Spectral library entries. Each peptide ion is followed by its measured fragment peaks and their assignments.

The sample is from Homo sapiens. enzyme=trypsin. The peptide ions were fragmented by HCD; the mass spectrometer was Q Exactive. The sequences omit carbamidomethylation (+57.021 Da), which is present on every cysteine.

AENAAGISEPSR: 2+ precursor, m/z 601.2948
102.055	3	immonium E
110.071	2	?
155.081	4	?
158.092	8	y_1-17
173.092	15	a_2
175.119	6	y_1
186.087	13	internal NA
200.103	2	internal AAG
201.087	22	b_2
207.922	3	?
226.082	2	internal EN-18
227.103	4	internal EP
240.097	2	?
244.092	4	internal EN
257.124	7	internal NAA
257.139	2	?
268.107	3	?
285.134	8	?
287.134	2	a_3
297.119	7	b_3-18
303.883	1	?
311.134	1	?
314.146	3	internal NAAG
315.130	24	b_3
325.113	2	?
326.097	1	?
328.161	2	?
341.145	7	?
342.177	7	y_3-17
343.124	7	?
351.129	2	?
358.172	6	a_4
359.203	26	y_3
368.155	5	b_4-18
369.139	4	b_4-17
386.166	15	b_4
412.182	9	?
425.178	1	?
426.158	1	?
429.208	2	a_5
440.177	3	b_5-17
454.229	1	?
457.203	4	b_5
469.203	2	?
488.245	6	y_4
497.198	3	b_6-17
507.741	4	?
514.227	2	b_6
527.761	5	?
575.277	52	y_5
582.286	2	?
610.282	2	b_7-17
688.361	17	y_6
727.372	1	y_7-18
745.382	100	y_7
798.411	1	y_8-18
816.419	76	y_8
818.388	3	?
887.456	24	y_9
897.439	2	?
917.455	7	?
984.474	3	y_10-17
1001.499	25	y_10
1141.513	5	?
Posterior probability: 99%

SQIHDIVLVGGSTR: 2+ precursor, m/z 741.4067
100.169	2	?
105.066	9	?
110.071	34	immonium H
112.950	4	?
128.178	2	?
166.061	3	?
175.119	6	y_1
181.061	4	?
188.102	2	a_2
199.071	4	b_2-17
216.098	60	b_2
223.155	4	internal IH-28
234.124	2	?
242.149	2	internal QI
251.150	8	internal IH
253.093	16	internal HD
259.175	1	?
276.167	1	y_2
311.171	2	b_3-18
329.182	7	b_3
348.166	3	?
366.177	17	internal IHD
407.203	2	?
420.218	4	y_4
438.245	10	a_4
441.270	1	internal DIVL
460.214	3	y_5-17
465.244	6	internal HDIV
466.240	16	b_4
477.241	32	y_5
479.260	3	internal IHDI
482.223	2	?
509.282	1	?
528.219	1	?
550.333	1	?
563.256	2	b_5-18
568.311	4	y_11-18^2
576.309	22	y_6
577.318	59	y_11^2
581.267	33	b_5
633.860	10	y_12^2
666.356	6	a_6
672.366	1	y_7-17
676.341	2	b_6-18
677.395	3	?
688.884	2	y_13-18^2
689.392	41	y_7
691.413	2	?
694.350	19	b_6
703.375	2	?
714.881	2	?
732.400	4	parent-18^2
788.460	56	y_8
793.418	15	b_7
901.544	51	y_9
906.503	9	b_8
998.558	2	y_10-18
999.551	2	y_10-17
1005.569	5	b_9
1016.571	100	y_10
1136.608	2	y_11-17
1153.630	62	y_11
1163.617	2	?
1266.714	16	y_12
Posterior probability: 99%

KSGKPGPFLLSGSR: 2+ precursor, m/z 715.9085
110.071	6	?
114.505	4	?
129.102	58	?
130.086	4	?
147.113	7	?
175.119	9	y_1
186.124	10	?
190.053	4	?
215.139	7	?
216.134	5	b_2
226.118	4	?
242.187	5	?
258.144	4	internal LSG
262.150	5	y_2
273.155	8	b_3
283.111	9	?
305.080	6	?
311.106	9	?
357.213	6	?
359.265	6	?
360.191	5	?
371.229	9	internal LLSG
401.250	28	b_4
424.190	11	?
470.297	10	?
515.786	6	y_10^2
559.319	24	?
560.310	5	?
563.775	4	?
569.363	4	?
599.374	5	?
608.346	4	y_12^2
631.351	5	?
651.861	7	y_13^2
659.329	8	?
664.310	6	?
683.352	18	?
683.804	4	?
683.865	10	?
696.380	6	?
697.364	4	?
706.842	5	?
706.903	5	parent-18^2
707.408	5	parent-18^2 isotope
760.395	5	?
792.408	4	?
793.403	5	?
873.478	7	?
906.445	11	?
907.448	17	?
933.515	6	y_9
942.499	8	?
995.495	7	?
1005.513	11	?
1006.516	18	?
1030.566	100	y_10
1059.542	7	?
1060.522	9	?
1116.489	4	?
1119.599	7	?
1171.552	4	?
1188.582	5	?
1189.560	18	?
1302.726	4	y_13
Posterior probability: 99%